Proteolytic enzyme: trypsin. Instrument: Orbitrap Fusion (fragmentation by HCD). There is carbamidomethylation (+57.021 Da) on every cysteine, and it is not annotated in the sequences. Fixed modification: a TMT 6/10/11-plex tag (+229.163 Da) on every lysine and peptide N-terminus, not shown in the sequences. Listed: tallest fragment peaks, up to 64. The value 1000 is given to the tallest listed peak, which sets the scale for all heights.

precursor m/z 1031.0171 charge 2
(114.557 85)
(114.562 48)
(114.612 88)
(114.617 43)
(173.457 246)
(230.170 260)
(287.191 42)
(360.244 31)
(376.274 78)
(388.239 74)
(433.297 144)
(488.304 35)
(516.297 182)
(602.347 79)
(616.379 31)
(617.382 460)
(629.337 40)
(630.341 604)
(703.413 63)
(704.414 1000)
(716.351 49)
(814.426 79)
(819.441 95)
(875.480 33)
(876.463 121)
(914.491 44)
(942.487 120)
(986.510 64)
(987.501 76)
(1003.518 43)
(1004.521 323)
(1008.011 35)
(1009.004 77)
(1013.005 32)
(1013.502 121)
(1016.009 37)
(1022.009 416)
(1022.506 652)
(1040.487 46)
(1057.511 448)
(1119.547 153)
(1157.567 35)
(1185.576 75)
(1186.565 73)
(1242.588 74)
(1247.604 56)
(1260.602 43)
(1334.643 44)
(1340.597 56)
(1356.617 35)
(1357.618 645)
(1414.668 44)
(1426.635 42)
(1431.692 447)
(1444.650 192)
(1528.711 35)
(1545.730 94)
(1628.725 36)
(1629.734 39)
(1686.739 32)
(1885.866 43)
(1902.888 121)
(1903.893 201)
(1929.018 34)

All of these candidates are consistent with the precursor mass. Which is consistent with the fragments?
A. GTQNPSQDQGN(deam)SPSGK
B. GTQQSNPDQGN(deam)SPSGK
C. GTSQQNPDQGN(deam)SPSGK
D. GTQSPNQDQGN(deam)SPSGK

Choice A, GTQNPSQDQGN(deam)SPSGK. b and y ions matched to peaks: 25 for A, 19 for B, 17 for C and 21 for D.

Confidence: 0.99
Identified fragments:
y1 +K	376.274
y2 +G	433.297
y4 +PS	617.382
y5 +S	704.414
y6 +N(deam)	819.441
y7 +G	876.463
y8 +Q	1004.521
y9 +D	1119.547
y10 +Q	1247.604
y11 +S	1334.643
y12 +P	1431.692
y12^2+	716.351
y13 +N	1545.730
b1 +G	287.191
b2 +T	388.239
b3 +Q	516.297
b4 +N	630.341
b6 +PS	814.426
b7 +Q	942.487
b8 +D	1057.511
b9 +Q	1185.576
b10 +G	1242.588
b11 +N(deam)	1357.618
b12 +S	1444.650
b14 +PS	1628.725
y8-18	986.510
y8-17	987.501
y12-17	1414.668
y13-17	1528.711
b8-17	1040.487
b11-17	1340.597
b12-18	1426.635
a2	360.244
a3	488.304
a4	602.347
a7	914.491
a9	1157.567
prec-18^2+	1022.009
prec-17^2+	1022.506
whole tag	230.170
b14 iso1	1629.734